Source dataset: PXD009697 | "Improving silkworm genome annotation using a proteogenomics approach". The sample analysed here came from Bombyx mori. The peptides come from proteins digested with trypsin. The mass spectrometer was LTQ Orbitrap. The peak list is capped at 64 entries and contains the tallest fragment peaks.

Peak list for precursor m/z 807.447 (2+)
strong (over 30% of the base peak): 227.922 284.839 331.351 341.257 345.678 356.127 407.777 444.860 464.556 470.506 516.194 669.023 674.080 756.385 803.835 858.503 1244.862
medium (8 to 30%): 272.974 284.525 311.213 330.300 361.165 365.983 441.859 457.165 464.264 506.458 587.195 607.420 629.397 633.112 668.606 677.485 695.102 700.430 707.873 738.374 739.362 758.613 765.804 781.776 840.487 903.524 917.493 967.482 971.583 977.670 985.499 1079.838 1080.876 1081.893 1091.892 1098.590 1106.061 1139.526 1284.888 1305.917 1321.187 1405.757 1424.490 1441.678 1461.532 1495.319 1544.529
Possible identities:
1. GTNIDAALGTAIDLIR, 70%
Annotation:
- y5, 629.397
- y6, 700.430
- b8-H2O, 738.374
- b8-NH3, 739.362
- b8, 756.385
- y8-H2O, 840.487
- y8, 858.503
- b11-H2O, 967.482
- y9, 971.583
- b11, 985.499
- b12, 1098.590